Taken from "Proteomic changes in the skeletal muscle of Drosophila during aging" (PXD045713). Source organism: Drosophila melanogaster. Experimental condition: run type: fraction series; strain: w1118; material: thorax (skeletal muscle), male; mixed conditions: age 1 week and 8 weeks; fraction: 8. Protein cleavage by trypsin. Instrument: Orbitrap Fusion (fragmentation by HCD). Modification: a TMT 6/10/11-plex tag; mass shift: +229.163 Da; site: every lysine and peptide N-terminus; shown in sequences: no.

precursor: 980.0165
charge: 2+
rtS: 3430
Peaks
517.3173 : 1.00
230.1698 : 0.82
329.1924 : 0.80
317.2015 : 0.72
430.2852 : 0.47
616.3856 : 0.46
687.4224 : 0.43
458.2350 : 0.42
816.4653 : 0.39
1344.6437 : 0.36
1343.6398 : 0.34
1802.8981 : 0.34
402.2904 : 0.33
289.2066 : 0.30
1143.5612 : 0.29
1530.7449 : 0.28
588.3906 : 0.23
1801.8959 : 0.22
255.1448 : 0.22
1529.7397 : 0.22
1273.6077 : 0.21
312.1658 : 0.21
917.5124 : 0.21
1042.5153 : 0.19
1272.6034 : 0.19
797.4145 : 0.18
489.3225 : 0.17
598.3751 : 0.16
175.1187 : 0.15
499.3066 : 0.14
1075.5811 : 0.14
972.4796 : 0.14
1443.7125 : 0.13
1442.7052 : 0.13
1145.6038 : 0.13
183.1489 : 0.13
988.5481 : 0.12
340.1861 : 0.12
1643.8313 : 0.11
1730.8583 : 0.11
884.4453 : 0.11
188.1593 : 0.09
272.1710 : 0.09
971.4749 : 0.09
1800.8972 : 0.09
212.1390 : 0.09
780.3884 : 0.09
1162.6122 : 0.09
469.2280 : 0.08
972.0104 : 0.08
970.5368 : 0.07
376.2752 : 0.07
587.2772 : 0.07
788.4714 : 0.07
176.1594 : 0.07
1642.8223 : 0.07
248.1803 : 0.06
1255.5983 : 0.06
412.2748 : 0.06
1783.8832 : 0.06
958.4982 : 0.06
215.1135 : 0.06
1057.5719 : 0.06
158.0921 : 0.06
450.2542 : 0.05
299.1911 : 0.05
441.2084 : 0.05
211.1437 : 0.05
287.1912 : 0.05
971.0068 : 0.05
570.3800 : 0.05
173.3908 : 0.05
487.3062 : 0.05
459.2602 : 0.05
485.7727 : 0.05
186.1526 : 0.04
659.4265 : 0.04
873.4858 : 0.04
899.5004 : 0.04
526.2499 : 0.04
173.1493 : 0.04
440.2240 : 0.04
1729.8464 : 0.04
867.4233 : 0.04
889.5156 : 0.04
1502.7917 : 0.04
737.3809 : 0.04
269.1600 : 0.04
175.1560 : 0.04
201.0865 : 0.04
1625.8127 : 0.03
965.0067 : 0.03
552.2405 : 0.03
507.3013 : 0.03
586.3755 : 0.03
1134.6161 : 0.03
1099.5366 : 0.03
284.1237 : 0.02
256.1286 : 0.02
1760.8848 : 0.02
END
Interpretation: SLSVAETASSPIEEGPR
Estimated probability: 0.99
Calculated mass: 1958.0159 Da
Precursor error: +1.3 ppm
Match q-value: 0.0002
Protein's organism: Drosophila melanogaster
Observed mass: 1958.018 Da
Fragment ions: 158.09 y_1-NH3; 175.12 y_1; 183.15 internal PI-CO; 201.09 internal AE; 211.14 internal PI; 230.17 whole tag; 255.14 y_2-NH3; 272.17 y_2; 284.12 internal EGP; 289.21 a_1; 312.17 y_3-NH3; 317.20 b_1; 329.19 y_3; 340.19 internal PIE; 402.29 a_2; 412.27 b_2-H2O; 430.29 b_2; 440.22 y_4-H2O; 441.21 y_4-NH3; 458.24 y_4; 469.23 internal PIEE; 489.32 a_3; 499.31 b_3-H2O; 517.32 b_3; 526.25 internal PIEEG; 587.28 y_5; 588.39 a_4; 598.38 b_4-H2O; 616.39 b_4; 659.43 a_5; 687.42 b_5; 780.39 y_7-NH3; 788.47 a_6; 797.41 y_7; 816.47 b_6; 867.42 y_8-NH3; 884.45 y_8; 889.52 a_7; 899.50 b_7-H2O; 917.51 b_7; 970.54 b_8-H2O; 971.01 p-H2O++; 971.47 y_9; 988.55 b_8; 1042.52 y_10; 1057.57 b_9-H2O; 1075.58 b_9; 1134.62 a_10; 1143.56 y_11; 1162.61 b_10; 1272.60 y_12; 1273.61 y_12 M+1; 1343.64 y_13; 1344.64 y_13 M+1; 1442.71 y_14; 1443.71 y_14 M+1; 1529.74 y_15; 1530.74 y_15 M+1; 1642.82 y_16; 1643.83 y_16 M+1